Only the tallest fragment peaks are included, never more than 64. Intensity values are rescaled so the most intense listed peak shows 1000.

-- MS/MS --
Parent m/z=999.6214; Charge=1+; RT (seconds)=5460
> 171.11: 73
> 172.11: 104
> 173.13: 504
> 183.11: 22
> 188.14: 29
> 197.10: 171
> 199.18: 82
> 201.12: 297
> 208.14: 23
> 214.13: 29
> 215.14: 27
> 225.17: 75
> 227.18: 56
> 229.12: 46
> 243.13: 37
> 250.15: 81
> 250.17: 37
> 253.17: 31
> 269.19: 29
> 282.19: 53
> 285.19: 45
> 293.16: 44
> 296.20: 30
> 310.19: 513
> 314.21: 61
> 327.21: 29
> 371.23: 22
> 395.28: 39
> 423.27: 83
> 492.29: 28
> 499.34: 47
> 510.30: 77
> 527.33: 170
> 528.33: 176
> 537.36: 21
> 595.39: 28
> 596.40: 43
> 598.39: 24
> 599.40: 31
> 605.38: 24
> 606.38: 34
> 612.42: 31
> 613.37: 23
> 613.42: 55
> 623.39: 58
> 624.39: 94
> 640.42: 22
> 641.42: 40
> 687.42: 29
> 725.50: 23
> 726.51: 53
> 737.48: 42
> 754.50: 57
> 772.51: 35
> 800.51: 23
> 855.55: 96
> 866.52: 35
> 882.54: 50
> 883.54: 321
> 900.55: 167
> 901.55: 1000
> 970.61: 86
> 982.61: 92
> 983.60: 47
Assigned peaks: 173.13 (a2+); 201.12 (b2+); 229.12 (y2-H2O+); 314.21 (b3+); 327.21 (int. IGR); 371.23 (b4+); 499.34 (a5+); 510.30 (b5-NH3+); 527.33 (b5+); 612.42 (a6+); 623.39 (b6-NH3+); 640.42 (b6+); 882.54 (b8+)
Proposed peptide: SIIGRLLEV - very high
Modified residues: none
Theoretical neutral mass: 998.6124 Da
Intensity explained: 24%
Backbone bonds with an ion: 6 of 8
Organism: Homo sapiens

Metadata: The sample under study is from Homo sapiens. Recorded for this sample: run type: fraction series; strain: SK-N-MC expressing HLA-A*02:01; material: cells; health: Ewing sarcoma; treatment: interferon gamma; dose: 100 IU/mL; time: 24 h; extract: HLA class I peptides (bb7.2 immunoprecipitation); fraction: 2. These peptides were analyzed without prior protease digestion. Acquired on Orbitrap Fusion with HCD.